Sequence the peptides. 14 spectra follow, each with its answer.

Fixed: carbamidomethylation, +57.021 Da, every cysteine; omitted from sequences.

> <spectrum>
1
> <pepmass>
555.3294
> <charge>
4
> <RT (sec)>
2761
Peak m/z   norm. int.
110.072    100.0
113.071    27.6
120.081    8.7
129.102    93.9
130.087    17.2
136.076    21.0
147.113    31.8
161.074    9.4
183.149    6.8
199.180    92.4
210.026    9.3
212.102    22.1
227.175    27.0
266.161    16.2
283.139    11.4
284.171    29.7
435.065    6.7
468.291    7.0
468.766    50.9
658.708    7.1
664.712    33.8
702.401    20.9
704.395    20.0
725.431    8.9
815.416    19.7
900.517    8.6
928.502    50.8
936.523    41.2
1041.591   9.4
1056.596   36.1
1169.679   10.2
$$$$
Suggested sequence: ILSTIDRELLKPNASVALHK
Certainty: fairly confident
Modified residues: none; Calculated mass: 2217.2845 Da; Precursor error: +1.8 ppm; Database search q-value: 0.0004
Identified fragments: 110.072 -> imm. H, 129.102 -> y1-H2O, 130.087 -> y1-NH3, 147.113 -> y1, 199.180 -> a2, 212.102 -> int(PN), 227.175 -> b2, 266.161 -> y2-H2O, 283.139 -> int(PNA), 284.171 -> y2, 468.291 -> y4, 468.766 -> y9(2+), 664.712 -> y18(3+), 702.401 -> y19(3+), 725.431 -> y7, 900.517 -> a8, 928.502 -> b8, 936.523 -> y9, 1041.591 -> b9

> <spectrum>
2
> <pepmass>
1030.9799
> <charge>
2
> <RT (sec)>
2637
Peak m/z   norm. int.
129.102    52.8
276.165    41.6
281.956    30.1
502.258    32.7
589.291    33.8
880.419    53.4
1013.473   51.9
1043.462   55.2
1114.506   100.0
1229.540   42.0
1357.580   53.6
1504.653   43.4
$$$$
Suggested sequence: KAEDLFQDAYYQSPETR
Certainty: confident
Modified residues: none; Calculated mass: 2059.9487 Da; Precursor error: -1.7 ppm; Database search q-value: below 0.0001
Identified fragments: 276.165 -> y2, 502.258 -> y4, 589.291 -> y5, 880.419 -> y7, 1043.462 -> y8, 1114.506 -> y9, 1229.540 -> y10, 1357.580 -> y11, 1504.653 -> y12

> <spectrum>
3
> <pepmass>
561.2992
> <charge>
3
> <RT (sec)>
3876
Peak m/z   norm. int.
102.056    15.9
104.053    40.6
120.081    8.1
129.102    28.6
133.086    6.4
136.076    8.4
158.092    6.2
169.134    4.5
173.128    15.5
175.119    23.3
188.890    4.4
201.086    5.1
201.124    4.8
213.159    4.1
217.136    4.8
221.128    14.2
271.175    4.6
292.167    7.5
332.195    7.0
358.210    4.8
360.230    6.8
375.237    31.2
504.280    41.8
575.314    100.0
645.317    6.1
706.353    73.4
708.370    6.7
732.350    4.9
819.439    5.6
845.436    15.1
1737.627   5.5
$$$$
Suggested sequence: EEYKLSLLMAESLR
Certainty: fairly confident
Modified residues: none; Calculated mass: 1680.8757 Da; Precursor error: +0.1 ppm; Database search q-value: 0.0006
Identified fragments: 102.056 -> a1, 104.053 -> imm. M, 136.076 -> imm. Y, 158.092 -> y1-NH3, 173.128 -> int(LS-CO), 175.119 -> y1, 201.086 -> int(AE), 201.124 -> int(LS), 271.175 -> y2-NH3, 292.167 -> int(YK), 358.210 -> y3-NH3, 375.237 -> y3, 504.280 -> y4, 575.314 -> y5, 645.317 -> b5-H2O, 706.353 -> y6, 732.350 -> b6-H2O, 819.439 -> y7, 845.436 -> b7-H2O

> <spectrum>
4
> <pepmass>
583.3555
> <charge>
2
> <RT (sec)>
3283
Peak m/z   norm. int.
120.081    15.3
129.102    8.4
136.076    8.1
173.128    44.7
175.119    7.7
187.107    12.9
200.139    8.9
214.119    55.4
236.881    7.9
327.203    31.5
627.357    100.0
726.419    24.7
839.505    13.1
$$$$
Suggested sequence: VNILVPGAGLGR
Certainty: fairly confident
Modified residues: none; Calculated mass: 1164.6979 Da; Precursor error: -1.2 ppm; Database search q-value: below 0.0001
Identified fragments: 175.119 -> y1, 214.119 -> b2, 327.203 -> b3, 627.357 -> y7, 726.419 -> y8, 839.505 -> y9

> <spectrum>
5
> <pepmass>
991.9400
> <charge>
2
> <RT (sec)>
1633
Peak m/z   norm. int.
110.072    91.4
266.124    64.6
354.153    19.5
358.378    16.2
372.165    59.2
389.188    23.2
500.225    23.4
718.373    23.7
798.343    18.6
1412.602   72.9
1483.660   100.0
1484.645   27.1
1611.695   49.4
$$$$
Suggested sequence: FSHQASGFQCDLTTNNR
Certainty: fairly confident
Modified residues: only the fixed ones; Calculated mass: 1981.8701 Da; Precursor error: -2.3 ppm; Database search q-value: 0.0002
Identified fragments: 110.072 -> imm. H, 266.124 -> int(HQ), 354.153 -> b3-H2O, 372.165 -> b3, 500.225 -> b4, 718.373 -> y6, 1412.602 -> y12, 1483.660 -> y13, 1611.695 -> y14

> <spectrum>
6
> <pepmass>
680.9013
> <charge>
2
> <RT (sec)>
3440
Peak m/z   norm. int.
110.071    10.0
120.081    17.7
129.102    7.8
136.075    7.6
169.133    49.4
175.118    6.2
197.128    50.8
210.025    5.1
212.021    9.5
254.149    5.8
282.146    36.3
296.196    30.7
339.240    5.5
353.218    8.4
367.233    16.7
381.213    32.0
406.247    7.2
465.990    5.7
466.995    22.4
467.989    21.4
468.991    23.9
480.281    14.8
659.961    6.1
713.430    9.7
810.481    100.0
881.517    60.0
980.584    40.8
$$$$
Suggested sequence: (ac)-AAPVVAPPGVVVSR
Certainty: fairly confident
Modified residues: acetylation on the N-terminus; Calculated mass: 1359.7874 Da; Precursor error: +0.4 ppm; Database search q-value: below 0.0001
Identified fragments: 169.133 -> int(PV-CO), 175.118 -> y1, 197.128 -> int(PV), 254.149 -> a3, 282.146 -> b3, 296.196 -> int(PVV), 353.218 -> a4, 367.233 -> int(APVV), 381.213 -> b4, 480.281 -> b5, 713.430 -> y7, 810.481 -> y8, 881.517 -> y9, 980.584 -> y10

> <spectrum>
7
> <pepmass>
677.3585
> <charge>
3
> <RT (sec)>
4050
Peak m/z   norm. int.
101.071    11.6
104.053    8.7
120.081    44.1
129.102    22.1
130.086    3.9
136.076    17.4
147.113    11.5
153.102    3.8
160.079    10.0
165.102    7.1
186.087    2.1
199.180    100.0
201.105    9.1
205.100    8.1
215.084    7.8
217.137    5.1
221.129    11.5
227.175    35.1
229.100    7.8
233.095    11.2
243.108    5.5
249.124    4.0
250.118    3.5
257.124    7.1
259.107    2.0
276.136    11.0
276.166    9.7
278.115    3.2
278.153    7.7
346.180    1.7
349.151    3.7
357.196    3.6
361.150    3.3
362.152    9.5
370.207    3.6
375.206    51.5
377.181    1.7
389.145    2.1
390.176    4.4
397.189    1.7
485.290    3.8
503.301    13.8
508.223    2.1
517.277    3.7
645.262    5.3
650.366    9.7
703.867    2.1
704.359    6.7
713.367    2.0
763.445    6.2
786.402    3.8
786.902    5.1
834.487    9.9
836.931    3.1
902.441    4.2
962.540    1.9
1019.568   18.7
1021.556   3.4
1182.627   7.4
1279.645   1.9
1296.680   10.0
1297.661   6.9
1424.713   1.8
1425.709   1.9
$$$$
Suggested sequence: LIMTFQNYGQALFKPMK
Certainty: confident
Modified residues: none; Calculated mass: 2029.0529 Da; Precursor error: +0.4 ppm; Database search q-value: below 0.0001
Identified fragments: 101.071 -> imm. Q, 104.053 -> imm. M, 120.081 -> imm. F, 129.102 -> y1-H2O, 130.086 -> y1-NH3, 136.076 -> imm. Y, 147.113 -> y1, 186.087 -> int(GQ), 199.180 -> a2, 201.105 -> int(PM-CO), 205.100 -> int(MT-CO), 215.084 -> int(MT-H2O), 221.129 -> int(TF-CO), 227.175 -> b2, 229.100 -> int(PM), 233.095 -> int(MT), 243.108 -> int(QN), 249.124 -> int(TF), 250.118 -> int(NY-CO), 257.124 -> int(GQA), 278.115 -> int(NY), 278.153 -> y2, 346.180 -> int(IMT), 349.151 -> int(YGQ), 357.196 -> y3-H2O, 370.207 -> int(GQAL), 375.206 -> y3, 377.181 -> int(TFQ), 390.176 -> int(FQN), 485.290 -> y4-H2O, 503.301 -> y4, 508.223 -> int(MTFQ), 650.366 -> y5, 704.359 -> y12-NH3(2+), 763.445 -> y6, 786.402 -> y13(2+), 786.902 -> y13(2+) isotope, 834.487 -> y7, 836.931 -> y14(2+), 902.441 -> y15(2+), 962.540 -> y8, 1019.568 -> y9, 1182.627 -> y10, 1279.645 -> y11-NH3, 1296.680 -> y11, 1424.713 -> y12, 1425.709 -> y12 isotope

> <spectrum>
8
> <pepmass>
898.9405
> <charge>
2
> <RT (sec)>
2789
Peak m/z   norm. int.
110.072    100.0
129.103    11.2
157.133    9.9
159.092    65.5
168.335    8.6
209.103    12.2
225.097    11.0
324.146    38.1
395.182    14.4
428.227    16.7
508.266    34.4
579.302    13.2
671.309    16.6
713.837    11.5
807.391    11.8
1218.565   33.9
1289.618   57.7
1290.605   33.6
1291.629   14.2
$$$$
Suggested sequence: AIWHAFTALDQDHSGK
Certainty: fairly confident
Modified residues: none; Calculated mass: 1795.8642 Da; Precursor error: +1.3 ppm; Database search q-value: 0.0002
Identified fragments: 110.072 -> imm. H, 129.103 -> y1-H2O, 157.133 -> a2, 159.092 -> imm. W, 209.103 -> int(HA), 225.097 -> int(HS), 324.146 -> int(WH), 395.182 -> int(WHA), 428.227 -> y4, 508.266 -> b4, 579.302 -> b5, 671.309 -> y6, 713.837 -> y13(2+), 1218.565 -> y11, 1289.618 -> y12

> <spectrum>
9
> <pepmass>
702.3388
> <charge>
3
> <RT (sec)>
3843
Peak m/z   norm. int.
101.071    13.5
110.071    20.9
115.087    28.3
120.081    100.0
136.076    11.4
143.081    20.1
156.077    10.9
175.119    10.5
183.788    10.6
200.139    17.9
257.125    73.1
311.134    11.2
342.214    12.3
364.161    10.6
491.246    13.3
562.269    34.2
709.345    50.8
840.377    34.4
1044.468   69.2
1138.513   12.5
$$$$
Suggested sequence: AANIPEHNTIGFMFACVGR
Certainty: fairly confident
Modified residues: only the fixed ones; Calculated mass: 2103.9983 Da; Precursor error: -1.7 ppm; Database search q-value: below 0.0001
Identified fragments: 110.071 -> imm. H, 115.087 -> a2, 120.081 -> imm. F, 143.081 -> b2, 175.119 -> y1, 257.125 -> b3, 364.161 -> int(PEH), 491.246 -> y4, 562.269 -> y5, 709.345 -> y6, 840.377 -> y7, 1044.468 -> y9

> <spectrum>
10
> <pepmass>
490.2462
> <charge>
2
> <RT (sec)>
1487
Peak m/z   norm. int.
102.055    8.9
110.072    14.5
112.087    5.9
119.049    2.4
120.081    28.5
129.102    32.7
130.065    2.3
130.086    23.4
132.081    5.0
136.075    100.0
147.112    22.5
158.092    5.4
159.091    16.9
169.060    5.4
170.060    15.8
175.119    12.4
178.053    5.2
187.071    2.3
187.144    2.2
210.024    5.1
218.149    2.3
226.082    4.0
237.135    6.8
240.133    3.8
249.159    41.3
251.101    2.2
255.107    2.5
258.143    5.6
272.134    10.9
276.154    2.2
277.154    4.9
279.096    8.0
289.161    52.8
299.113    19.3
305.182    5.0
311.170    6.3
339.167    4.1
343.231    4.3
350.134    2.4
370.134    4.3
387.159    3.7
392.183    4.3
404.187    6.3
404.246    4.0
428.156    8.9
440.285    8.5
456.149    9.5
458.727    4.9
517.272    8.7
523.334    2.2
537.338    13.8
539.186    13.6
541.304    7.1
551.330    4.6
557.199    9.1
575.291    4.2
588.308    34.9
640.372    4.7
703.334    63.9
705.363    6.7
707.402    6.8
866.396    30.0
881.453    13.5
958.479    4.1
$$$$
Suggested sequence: IYDALDNR
Certainty: confident
Modified residues: none; Calculated mass: 978.4771 Da; Precursor error: +0.8 ppm; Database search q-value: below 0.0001
Identified fragments: 112.087 -> imm. R-NH3, 136.075 -> imm. Y, 158.092 -> y1-NH3, 175.119 -> y1, 187.071 -> int(DA), 249.159 -> a2, 251.101 -> int(YD-CO), 272.134 -> y2-NH3, 277.154 -> b2, 279.096 -> int(YD), 289.161 -> y2, 350.134 -> int(YDA), 387.159 -> y3-NH3, 392.183 -> b3, 404.187 -> y3, 517.272 -> y4, 588.308 -> y5, 703.334 -> y6, 866.396 -> y7

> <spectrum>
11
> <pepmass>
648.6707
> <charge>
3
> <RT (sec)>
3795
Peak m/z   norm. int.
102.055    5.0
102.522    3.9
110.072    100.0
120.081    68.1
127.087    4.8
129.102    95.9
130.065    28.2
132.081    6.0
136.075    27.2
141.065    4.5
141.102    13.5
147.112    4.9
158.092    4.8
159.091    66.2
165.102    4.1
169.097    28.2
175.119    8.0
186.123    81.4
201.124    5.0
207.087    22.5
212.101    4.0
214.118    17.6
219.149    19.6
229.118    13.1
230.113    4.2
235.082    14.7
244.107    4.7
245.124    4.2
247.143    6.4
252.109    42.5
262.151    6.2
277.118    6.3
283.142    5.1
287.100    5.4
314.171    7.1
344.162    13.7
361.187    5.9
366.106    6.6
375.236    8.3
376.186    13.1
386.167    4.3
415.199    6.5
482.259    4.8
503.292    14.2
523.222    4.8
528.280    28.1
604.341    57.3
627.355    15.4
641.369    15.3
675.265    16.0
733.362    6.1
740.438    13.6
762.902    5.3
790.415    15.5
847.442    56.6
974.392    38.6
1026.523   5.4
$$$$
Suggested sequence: IPVM(ox)ALVGNDAGWTQISR
Certainty: confident
Modified residues: oxidation on M4; Calculated mass: 1942.9935 Da; Precursor error: -1.7 ppm; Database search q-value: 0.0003
Identified fragments: 158.092 -> y1-NH3, 159.091 -> imm. W, 175.119 -> y1, 245.124 -> y2-NH3, 262.151 -> y2, 287.100 -> int(GND), 344.162 -> int(PVM(ox)), 375.236 -> y3, 386.167 -> int(VGND), 415.199 -> int(PVM(ox)A), 503.292 -> y4, 528.280 -> b5, 604.341 -> y5, 627.355 -> int(PVM(ox)ALV), 641.369 -> b6, 740.438 -> b7, 790.415 -> y6, 847.442 -> y7, 1026.523 -> b10

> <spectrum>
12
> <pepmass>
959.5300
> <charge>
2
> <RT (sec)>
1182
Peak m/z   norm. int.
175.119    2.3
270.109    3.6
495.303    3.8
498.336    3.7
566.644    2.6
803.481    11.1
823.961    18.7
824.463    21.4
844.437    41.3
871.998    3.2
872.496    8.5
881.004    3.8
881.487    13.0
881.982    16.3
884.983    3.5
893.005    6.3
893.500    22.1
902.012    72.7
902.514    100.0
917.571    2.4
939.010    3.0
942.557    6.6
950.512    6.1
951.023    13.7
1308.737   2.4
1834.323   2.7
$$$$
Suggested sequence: DPGALRPHDPAHRPLLR
Certainty: fairly confident
Modified residues: none; Calculated mass: 1917.0445 Da; Precursor error: +0.5 ppm; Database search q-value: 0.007
Identified fragments: 175.119 -> y1, 270.109 -> b3, 495.303 -> int(PGALR), 498.336 -> y4, 844.437 -> b8, 893.005 -> y16-H2O(2+), 893.500 -> y16-NH3(2+), 902.012 -> y16(2+), 902.514 -> y16(2+) isotope, 942.557 -> y8-NH3, 950.512 -> prec-H2O(2+), 951.023 -> prec-NH3(2+), 1308.737 -> y11

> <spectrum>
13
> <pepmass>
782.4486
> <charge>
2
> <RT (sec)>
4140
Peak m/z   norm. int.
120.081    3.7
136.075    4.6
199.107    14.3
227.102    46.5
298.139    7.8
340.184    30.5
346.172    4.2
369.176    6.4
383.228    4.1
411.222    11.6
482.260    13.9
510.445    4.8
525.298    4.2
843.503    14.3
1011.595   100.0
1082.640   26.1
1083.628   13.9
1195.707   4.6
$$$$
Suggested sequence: AAPELAPAPFTLPLR
Certainty: fairly confident
Modified residues: none; Calculated mass: 1562.8821 Da; Precursor error: +0.4 ppm; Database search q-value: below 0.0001
Identified fragments: 120.081 -> imm. F, 199.107 -> int(PE-CO), 227.102 -> int(PE), 298.139 -> int(APE), 340.184 -> int(PEL), 369.176 -> b4, 411.222 -> int(APEL), 482.260 -> b5, 843.503 -> y7, 1011.595 -> y9, 1082.640 -> y10, 1195.707 -> y11

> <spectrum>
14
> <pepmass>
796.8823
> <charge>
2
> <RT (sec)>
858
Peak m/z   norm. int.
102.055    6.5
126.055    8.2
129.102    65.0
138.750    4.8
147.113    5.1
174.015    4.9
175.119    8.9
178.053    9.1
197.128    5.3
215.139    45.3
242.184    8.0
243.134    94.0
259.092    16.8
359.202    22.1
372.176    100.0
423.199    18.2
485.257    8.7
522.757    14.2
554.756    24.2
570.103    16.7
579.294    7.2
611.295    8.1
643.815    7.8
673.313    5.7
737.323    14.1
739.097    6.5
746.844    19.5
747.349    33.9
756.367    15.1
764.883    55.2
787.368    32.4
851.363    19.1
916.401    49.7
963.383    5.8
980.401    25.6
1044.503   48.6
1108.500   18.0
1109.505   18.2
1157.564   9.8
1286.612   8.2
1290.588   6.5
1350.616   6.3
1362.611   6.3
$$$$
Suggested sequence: LEEIKENAQDTM(ox)R
Certainty: confident
Modified residues: oxidation on M12; Calculated mass: 1591.7512 Da; Precursor error: -0.7 ppm; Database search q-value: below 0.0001
Identified fragments: 102.055 -> imm. E, 175.119 -> y1, 215.139 -> a2, 242.184 -> int(IK), 243.134 -> b2, 259.092 -> int(EE), 359.202 -> y3-CH4SO, 372.176 -> b3, 423.199 -> y3, 485.257 -> b4, 522.757 -> y9-CH4SO(2+), 554.756 -> y9(2+), 579.294 -> y10-CH4SO(2+), 611.295 -> y10(2+), 737.323 -> y6, 764.883 -> prec-CH4SO(2+), 787.368 -> y7-CH4SO, 851.363 -> y7, 963.383 -> y8-NH3, 980.401 -> y8, 1044.503 -> y9-CH4SO, 1108.500 -> y9, 1109.505 -> y9 isotope, 1350.616 -> y11

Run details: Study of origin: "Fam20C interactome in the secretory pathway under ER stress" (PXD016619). Sample source (organism): Homo sapiens. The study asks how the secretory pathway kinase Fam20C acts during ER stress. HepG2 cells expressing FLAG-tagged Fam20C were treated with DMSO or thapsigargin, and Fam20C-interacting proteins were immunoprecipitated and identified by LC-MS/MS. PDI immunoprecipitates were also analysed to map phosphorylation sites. Conditions of this sample: strain: HepG2; material: cells; genotype: FLAG-tagged Fam20C overexpression; extract: anti-FLAG immunoprecipitation, in-gel digest. The digest was prepared with trypsin. The spectra come from Q Exactive, and fragmentation was by HCD.